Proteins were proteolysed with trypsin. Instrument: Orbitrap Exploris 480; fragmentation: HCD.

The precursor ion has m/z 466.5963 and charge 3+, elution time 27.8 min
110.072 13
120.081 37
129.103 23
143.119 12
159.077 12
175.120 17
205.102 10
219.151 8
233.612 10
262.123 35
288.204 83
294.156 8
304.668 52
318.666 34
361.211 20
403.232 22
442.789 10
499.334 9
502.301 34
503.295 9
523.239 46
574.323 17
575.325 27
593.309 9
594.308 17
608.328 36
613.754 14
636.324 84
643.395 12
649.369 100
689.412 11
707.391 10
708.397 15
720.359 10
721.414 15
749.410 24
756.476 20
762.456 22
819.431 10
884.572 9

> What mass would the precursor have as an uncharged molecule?
1396.767 Da, the result of (m/z minus 1.00728) times 3.

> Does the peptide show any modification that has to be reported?
No reportable modification.

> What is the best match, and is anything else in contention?
1) RDHGGLIFVDLR	99%

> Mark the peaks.
imm. H: 110.072
imm. F: 120.081
y1+: 175.120
b3++: 205.102
b4++: 233.612
b5++: 262.123
y2+: 288.204
b6++: 318.666
y3+: 403.232
y4+: 502.301
b5+: 523.239
a6+: 608.328
b6+: 636.324
y5+: 649.369
a7+: 721.414
b7+: 749.410
y6+: 762.456

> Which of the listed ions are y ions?
y1, y2, y3, y4, y5 and y6.

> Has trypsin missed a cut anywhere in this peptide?
1 altogether: after R1.

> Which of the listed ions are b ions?
b3, b4, b5, b6 and b7.

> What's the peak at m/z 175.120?
The peak at m/z 175.120 is the ion y1+, which here means the last residue (R), charge 1+.